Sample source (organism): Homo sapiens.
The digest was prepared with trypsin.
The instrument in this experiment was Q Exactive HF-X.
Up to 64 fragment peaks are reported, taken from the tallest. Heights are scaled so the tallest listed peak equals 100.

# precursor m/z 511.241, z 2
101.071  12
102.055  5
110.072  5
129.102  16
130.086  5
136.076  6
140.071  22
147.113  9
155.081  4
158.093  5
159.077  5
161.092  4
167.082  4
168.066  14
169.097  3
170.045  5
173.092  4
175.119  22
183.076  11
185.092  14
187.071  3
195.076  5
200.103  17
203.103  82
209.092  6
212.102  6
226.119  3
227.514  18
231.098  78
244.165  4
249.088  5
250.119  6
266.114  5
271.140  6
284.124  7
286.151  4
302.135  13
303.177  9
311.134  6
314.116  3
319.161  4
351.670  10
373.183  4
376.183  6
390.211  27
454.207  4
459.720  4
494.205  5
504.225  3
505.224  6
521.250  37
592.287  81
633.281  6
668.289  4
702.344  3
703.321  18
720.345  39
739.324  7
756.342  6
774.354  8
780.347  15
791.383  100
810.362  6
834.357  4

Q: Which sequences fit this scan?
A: TEAQAMSGAR, probability 99%

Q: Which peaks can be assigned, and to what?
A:
- 175.119: y1+
- 303.177: y3+
- 390.211: y4+
- 521.250: y5+
- 592.287: y6+
- 720.345: y7+
- 791.383: y8+
- 231.098: b2+
- 302.135: b3+
- 158.093: y1-NH3+
- 286.151: y3-NH3+
- 373.183: y4-NH3+
- 504.225: y5-NH3+
- 703.321: y7-NH3+
- 351.670: y7-H2O++
- 774.354: y8-NH3+
- 284.124: b3-H2O+
- 203.103: a2+
- 200.103: int AQ
- 271.140: int AQA
- 101.071: imm Q
- 102.055: imm E

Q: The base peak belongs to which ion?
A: m/z 791.383 is due to y8+, that is, the last 8 residues (AQAMSGAR), charge 1+.

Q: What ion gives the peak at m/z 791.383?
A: That's y8+ at m/z 791.383, in other words the last 8 residues (AQAMSGAR), charge 1+.

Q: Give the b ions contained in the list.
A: b2 and b3.

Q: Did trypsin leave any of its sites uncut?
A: No missed sites.